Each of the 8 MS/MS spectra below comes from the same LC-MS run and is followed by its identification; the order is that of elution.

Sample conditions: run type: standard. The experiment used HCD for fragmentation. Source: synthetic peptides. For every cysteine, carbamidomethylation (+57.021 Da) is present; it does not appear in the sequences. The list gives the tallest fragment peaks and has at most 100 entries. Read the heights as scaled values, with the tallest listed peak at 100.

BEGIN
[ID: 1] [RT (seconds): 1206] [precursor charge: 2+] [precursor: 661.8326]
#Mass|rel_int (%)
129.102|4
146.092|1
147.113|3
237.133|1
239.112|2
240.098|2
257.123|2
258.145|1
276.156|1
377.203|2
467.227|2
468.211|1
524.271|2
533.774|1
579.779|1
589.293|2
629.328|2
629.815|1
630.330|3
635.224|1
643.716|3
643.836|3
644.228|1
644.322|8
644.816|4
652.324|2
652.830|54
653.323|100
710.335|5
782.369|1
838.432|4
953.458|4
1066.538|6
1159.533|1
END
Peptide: QQLDKGEFTEK (prob. 99%)
Precursor mass error: -0.6 ppm
Measured neutral mass: 1321.651 Da
Matched peaks: y1-H2O 129.10, y1 147.11, b2-H2O 239.11, b2-NH3 240.10, b2 257.12, y2-H2O 258.15, y2 276.16, y3 377.20, b4-H2O 467.23, b4-NH3 468.21, y4 524.27, y9²⁺ 533.77, b10-H2O²⁺ 579.78, y10-NH3²⁺ 589.29, precursor-H2O²⁺ 652.83, y6 710.34, b7-NH3 782.37, y7 838.43, y8 953.46, y9 1066.54, b10-NH3 1159.53

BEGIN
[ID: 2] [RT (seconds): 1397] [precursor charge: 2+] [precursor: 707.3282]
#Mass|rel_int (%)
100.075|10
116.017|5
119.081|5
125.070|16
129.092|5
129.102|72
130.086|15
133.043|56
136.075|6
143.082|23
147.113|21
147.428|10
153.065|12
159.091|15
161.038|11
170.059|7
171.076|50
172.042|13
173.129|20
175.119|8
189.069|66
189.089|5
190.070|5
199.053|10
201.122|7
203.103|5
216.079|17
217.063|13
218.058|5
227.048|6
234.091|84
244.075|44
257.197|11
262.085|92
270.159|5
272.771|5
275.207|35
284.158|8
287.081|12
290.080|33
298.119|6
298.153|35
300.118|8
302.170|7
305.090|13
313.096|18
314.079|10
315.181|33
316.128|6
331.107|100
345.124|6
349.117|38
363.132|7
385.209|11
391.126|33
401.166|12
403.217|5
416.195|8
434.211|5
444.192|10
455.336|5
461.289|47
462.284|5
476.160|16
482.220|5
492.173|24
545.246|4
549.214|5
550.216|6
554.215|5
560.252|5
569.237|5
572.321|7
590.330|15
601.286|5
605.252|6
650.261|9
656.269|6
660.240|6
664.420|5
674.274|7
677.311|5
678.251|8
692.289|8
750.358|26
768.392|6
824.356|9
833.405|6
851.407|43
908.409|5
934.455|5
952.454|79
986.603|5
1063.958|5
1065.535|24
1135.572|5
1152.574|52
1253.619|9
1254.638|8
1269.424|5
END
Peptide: CTSLTTCEWKK (prob. 99%)
Precursor mass error: -0.7 ppm
Measured neutral mass: 1412.642 Da
Matched peaks: y1-H2O 129.10, y1-NH3 130.09, a1 133.04, y1 147.11, W immonium 159.09, int(TS-H2O) 171.08, int(SL-CO) 173.13, int(TS) 189.09, int(SL) 201.12, int(TT) 203.10, a2 234.09, b2-H2O 244.08, y2-H2O 257.20, b2 262.09, y2 275.21, int(TSL-H2O) 284.16, int(CE) 290.08, int(EW-H2O) 298.12, int(TSL) 302.17, int(WK) 315.18, int(EW) 316.13, b3-H2O 331.11, int(TTC-H2O) 345.12, b3 349.12, int(TTC) 363.13, int(TCE) 391.13, int(TSLT) 403.22, b4-H2O 444.19, y3 461.29, int(CEW) 476.16, int(TTCE) 492.17, y4-H2O 572.32, y4 590.33, y5 750.36, y6 851.41, y7 952.45, y8 1065.54, y9 1152.57, y10 1253.62

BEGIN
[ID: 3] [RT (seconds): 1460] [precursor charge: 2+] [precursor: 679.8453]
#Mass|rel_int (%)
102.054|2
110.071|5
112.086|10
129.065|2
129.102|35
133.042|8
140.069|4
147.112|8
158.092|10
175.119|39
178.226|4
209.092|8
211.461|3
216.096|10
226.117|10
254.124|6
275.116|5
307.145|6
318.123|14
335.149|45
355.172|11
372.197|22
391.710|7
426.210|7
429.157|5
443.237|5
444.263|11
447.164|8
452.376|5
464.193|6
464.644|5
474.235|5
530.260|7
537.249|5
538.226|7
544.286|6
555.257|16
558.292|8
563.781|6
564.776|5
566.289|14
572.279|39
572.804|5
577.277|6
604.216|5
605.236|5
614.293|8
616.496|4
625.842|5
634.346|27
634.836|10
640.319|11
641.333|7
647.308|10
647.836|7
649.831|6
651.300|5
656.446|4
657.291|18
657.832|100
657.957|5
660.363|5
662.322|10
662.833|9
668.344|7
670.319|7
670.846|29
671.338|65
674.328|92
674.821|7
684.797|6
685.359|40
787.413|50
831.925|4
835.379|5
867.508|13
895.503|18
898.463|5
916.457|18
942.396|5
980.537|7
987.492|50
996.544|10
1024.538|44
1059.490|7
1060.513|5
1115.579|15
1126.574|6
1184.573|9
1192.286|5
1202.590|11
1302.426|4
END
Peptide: TNRAEIPIECR (prob. 99%)
Precursor mass error: -0.9 ppm
Measured neutral mass: 1357.676 Da
Matched peaks: E immonium 102.05, R-NH3 immonium 112.09, C(cam) immonium 133.04, y1-NH3 158.09, y1 175.12, b2 216.10, y2-NH3 318.12, y2 335.15, b3-NH3 355.17, b3 372.20, b7²⁺ 391.71, b4-NH3 426.21, b4 443.24, y3-NH3 447.16, y3 464.19, a5 544.29, b5-NH3 555.26, y9-NH3²⁺ 563.78, b5 572.28, y4 577.28, precursor-H2O²⁺ 670.85, precursor-NH3²⁺ 671.34, y5 674.33, b6 685.36, y6 787.41, a8 867.51, b8 895.50, y7 916.46, y8 987.49, a9 996.54, b9 1024.54, y9-NH3 1126.57, b10 1184.57

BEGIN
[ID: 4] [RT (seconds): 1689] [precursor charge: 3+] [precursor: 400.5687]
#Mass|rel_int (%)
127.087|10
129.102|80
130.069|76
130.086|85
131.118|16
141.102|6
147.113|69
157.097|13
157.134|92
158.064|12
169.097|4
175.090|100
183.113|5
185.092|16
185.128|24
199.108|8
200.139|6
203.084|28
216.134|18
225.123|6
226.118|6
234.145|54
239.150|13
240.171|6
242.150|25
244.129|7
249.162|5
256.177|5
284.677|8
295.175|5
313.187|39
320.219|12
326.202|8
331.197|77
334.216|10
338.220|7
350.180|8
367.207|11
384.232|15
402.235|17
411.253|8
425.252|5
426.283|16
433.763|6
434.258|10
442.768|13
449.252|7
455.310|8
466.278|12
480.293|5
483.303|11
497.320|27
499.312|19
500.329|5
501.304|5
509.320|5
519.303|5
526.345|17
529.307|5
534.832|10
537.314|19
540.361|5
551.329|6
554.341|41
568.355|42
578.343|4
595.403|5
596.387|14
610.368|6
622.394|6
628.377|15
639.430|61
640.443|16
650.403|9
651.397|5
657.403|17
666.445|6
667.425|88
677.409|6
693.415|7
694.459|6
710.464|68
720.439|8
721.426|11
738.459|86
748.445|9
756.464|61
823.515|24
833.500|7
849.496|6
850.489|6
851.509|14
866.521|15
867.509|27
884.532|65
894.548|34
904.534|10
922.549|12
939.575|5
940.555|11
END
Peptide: MALQVRVAPSK (prob. 99%)
Precursor mass error: -1.1 ppm
Measured neutral mass: 1198.684 Da
Matched peaks: y1-H2O 129.10, y1-NH3 130.09, int(AP-CO) 141.10, y1 147.11, y3-H2O²⁺ 157.10, int(AL-CO) 157.13, int(AP) 169.10, a2 175.09, int(PS) 185.09, int(AL) 185.13, b2 203.08, y2-H2O 216.13, y2 234.15, y5-H2O²⁺ 242.15, int(VR) 256.18, y3-H2O 313.19, y3 331.20, int(QVR) 384.23, y4 402.24, int(VRVA) 426.28, y8-H2O²⁺ 433.76, y8-NH3²⁺ 434.26, y8²⁺ 442.77, int(QVRV) 483.30, int(LQVR) 497.32, y9²⁺ 499.31, y5 501.30, y10²⁺ 534.83, y6 657.40, y7-H2O 738.46, y8-H2O 866.52, y8-NH3 867.51, y8 884.53

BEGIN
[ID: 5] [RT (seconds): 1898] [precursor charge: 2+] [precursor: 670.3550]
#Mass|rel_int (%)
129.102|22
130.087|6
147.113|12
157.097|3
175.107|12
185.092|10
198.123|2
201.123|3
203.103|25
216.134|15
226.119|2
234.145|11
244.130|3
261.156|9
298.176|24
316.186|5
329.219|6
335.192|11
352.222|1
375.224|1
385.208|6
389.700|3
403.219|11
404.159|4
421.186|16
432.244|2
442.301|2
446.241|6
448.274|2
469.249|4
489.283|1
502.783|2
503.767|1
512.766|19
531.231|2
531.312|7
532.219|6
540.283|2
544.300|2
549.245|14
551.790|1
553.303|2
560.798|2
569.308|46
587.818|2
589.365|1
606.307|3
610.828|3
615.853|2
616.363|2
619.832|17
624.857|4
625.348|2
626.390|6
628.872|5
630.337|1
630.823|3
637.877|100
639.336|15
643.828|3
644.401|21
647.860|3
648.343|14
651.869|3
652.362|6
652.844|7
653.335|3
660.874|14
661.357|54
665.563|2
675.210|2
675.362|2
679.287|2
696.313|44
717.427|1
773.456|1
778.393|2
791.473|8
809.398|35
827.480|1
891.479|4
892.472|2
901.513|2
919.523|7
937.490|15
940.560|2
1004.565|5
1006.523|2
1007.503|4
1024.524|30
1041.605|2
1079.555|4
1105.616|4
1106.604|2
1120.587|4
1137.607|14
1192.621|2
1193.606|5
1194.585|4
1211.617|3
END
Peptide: TTLSKIFQCNK (prob. 99%)
Precursor mass error: -0.8 ppm
Measured neutral mass: 1338.695 Da
Matched peaks: y1-H2O 129.10, y1-NH3 130.09, y1 147.11, a2 175.11, b2-H2O 185.09, int(SK-H2O) 198.12, int(LS) 201.12, b2 203.10, int(SK) 216.13, y2-NH3 244.13, y2 261.16, b3-H2O 298.18, b3 316.19, int(LSK) 329.22, a4 375.22, b4-H2O 385.21, b4 403.22, y3-NH3 404.16, y3 421.19, int(LSKI) 442.30, y7²⁺ 469.25, y8²⁺ 512.77, y4-H2O 531.23, b5 531.31, y4-NH3 532.22, b9²⁺ 540.28, y4 549.25, y9-NH3²⁺ 560.80, y9²⁺ 569.31, y10-H2O²⁺ 610.83, y10²⁺ 619.83, b6-H2O 626.39, b6 644.40, precursor-H2O²⁺ 661.36, y5-NH3 679.29, y5 696.31, b7-H2O 773.46, b7 791.47, y6 809.40, b8-H2O 901.51, b8 919.52, y7 937.49, y8-H2O 1006.52, y8-NH3 1007.50, y8 1024.52, b9 1079.56, y9-NH3 1120.59, y9 1137.61, b10 1193.61

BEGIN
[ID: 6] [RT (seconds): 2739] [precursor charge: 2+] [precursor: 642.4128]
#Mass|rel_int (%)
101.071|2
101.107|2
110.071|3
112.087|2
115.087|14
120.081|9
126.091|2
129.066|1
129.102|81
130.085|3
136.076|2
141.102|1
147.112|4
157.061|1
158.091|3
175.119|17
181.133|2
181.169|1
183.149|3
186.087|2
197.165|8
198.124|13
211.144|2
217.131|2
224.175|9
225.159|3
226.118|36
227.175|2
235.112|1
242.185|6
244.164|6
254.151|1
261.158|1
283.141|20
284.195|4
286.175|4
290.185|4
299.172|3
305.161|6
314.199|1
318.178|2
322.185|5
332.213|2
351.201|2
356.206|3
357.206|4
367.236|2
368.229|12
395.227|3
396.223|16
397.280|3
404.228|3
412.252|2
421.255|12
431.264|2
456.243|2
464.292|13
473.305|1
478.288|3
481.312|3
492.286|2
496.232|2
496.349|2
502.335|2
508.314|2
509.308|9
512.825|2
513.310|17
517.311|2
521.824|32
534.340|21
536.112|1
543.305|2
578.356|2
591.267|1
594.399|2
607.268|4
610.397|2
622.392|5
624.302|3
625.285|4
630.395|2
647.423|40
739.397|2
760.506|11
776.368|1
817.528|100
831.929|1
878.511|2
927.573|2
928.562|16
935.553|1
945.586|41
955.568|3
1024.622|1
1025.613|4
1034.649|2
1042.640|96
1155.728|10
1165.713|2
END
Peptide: KLPQGIIIVFR (prob. 99%)
Precursor mass error: -1.2 ppm
Measured neutral mass: 1282.811 Da
Matched peaks: Q immonium 101.07, a1 101.11, R-NH3 immonium 112.09, F immonium 120.08, y1-NH3 158.09, y1 175.12, int(LP-CO) 183.15, int(QG) 186.09, int(PQ-CO) 198.12, int(LP) 211.14, b2-H2O 224.18, b2-NH3 225.16, int(PQ) 226.12, int(II) 227.18, b2 242.19, b5-NH3²⁺ 254.15, int(PQG) 283.14, int(GII) 284.20, int(QGI) 299.17, y2-NH3 305.16, y2 322.19, b7-NH3²⁺ 367.24, int(LPQG) 396.22, int(GIII) 397.28, y3-NH3 404.23, int(QGII) 412.25, y3 421.26, int(PQGII) 509.31, y9-NH3²⁺ 513.31, y4-NH3 517.31, y9²⁺ 521.82, y4 534.34, int(PQGIII) 622.39, y5-NH3 630.40, y5 647.42, y6 760.51, y7 817.53, y8-NH3 928.56, y8 945.59, y9-NH3 1025.61, y9 1042.64, y10 1155.73

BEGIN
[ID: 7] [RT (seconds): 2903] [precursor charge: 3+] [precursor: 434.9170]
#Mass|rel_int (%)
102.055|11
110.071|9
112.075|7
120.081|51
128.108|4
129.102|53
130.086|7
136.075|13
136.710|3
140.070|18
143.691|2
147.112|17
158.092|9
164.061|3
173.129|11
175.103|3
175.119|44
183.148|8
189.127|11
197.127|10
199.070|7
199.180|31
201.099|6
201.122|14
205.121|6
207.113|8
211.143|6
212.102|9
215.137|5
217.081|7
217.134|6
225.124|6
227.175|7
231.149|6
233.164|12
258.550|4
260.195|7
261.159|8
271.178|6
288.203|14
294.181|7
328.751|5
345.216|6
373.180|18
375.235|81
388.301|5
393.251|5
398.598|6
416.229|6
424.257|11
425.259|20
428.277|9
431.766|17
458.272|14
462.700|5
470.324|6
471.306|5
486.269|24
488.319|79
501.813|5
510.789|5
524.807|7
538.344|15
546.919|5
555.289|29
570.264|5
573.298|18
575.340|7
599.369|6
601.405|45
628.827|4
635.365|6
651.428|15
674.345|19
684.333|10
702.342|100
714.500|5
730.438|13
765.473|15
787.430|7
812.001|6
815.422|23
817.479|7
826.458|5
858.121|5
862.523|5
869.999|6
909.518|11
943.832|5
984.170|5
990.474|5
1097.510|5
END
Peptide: RESISELISLR (prob. 99%)
Precursor mass error: -0.9 ppm
Measured neutral mass: 1301.729 Da
Matched peaks: E immonium 102.06, y1-NH3 158.09, int(SI-CO) 173.13, y1 175.12, int(ES-H2O) 199.07, int(LI-CO) 199.18, int(SI) 201.12, int(ES) 217.08, int(LI) 227.18, y2-NH3 271.18, y2 288.20, b3 373.18, y3 375.24, a4 458.27, b4 486.27, y4 488.32, b5-H2O 555.29, b5 573.30, y5 601.41, a6 674.35, b6-H2O 684.33, b6 702.34, y6 730.44, a7 787.43, b7 815.42, y7 817.48

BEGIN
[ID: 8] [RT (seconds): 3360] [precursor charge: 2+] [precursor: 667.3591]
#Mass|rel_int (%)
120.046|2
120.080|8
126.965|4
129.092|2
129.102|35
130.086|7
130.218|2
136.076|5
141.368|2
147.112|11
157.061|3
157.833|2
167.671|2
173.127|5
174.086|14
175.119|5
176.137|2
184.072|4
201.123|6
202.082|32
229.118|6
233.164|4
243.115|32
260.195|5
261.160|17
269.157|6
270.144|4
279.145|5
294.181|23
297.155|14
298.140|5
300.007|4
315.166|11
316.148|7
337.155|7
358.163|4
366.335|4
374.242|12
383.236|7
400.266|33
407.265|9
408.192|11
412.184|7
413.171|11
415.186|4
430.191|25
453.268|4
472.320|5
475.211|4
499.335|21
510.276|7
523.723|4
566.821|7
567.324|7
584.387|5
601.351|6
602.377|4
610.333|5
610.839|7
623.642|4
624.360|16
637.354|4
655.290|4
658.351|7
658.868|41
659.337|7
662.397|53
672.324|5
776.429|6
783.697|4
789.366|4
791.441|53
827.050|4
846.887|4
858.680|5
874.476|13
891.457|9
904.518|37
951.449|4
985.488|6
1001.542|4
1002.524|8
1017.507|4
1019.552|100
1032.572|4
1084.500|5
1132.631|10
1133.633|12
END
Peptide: NSIDLEYVPRK (prob. 99%)
Precursor mass error: -0.1 ppm
Measured neutral mass: 1332.704 Da
Matched peaks: y1-H2O 129.10, y1-NH3 130.09, Y immonium 136.08, y1 147.11, int(SI-CO) 173.13, a2 174.09, b2-H2O 184.07, int(SI) 201.12, b2 202.08, int(ID) 229.12, b3-H2O 297.16, b3-NH3 298.14, b3 315.17, int(SID) 316.15, int(DLE) 358.16, y3-NH3 383.24, y3 400.27, b4-H2O 412.18, b4-NH3 413.17, b4 430.19, y4 499.34, y8²⁺ 510.28, y9²⁺ 566.82, y9²⁺+i 567.32, y10²⁺ 610.33, y10²⁺+i 610.84, b6-NH3 655.29, precursor-H2O²⁺ 658.35, y5 662.40, b6 672.32, y6 791.44, y7 904.52, y8-H2O 1001.54, y8-NH3 1002.52, y8 1019.55, y9 1132.63, y9+i 1133.63